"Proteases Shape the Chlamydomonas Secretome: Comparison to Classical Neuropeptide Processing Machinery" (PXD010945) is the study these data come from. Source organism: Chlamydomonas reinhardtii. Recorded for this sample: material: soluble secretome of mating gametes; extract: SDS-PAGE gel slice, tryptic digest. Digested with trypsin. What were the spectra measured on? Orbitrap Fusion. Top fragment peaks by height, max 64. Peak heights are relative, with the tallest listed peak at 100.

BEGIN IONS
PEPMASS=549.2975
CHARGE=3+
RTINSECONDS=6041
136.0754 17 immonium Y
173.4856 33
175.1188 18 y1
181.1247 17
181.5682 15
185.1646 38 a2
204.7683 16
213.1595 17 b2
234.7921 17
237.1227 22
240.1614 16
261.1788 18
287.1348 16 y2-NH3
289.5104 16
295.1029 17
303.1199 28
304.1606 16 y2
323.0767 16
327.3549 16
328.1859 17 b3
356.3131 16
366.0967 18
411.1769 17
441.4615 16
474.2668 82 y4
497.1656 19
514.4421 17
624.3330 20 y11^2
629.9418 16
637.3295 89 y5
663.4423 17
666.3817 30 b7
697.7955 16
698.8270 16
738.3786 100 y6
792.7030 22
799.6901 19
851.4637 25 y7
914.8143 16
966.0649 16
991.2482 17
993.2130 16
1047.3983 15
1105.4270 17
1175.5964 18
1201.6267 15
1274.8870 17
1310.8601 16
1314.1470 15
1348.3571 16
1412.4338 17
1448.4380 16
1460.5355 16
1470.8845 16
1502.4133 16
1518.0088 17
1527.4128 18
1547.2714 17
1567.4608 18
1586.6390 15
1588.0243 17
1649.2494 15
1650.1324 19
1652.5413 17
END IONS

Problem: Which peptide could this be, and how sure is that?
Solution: VLDAPAVEITYGLER
Estimated probability: 99%

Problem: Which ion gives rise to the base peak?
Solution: The ion y6 accounts for m/z 738.3786: the last 6 residues (TYGLER), charge 1+.

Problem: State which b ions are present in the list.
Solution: b2, b3 and b7.

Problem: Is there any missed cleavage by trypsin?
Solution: Missed sites: 0.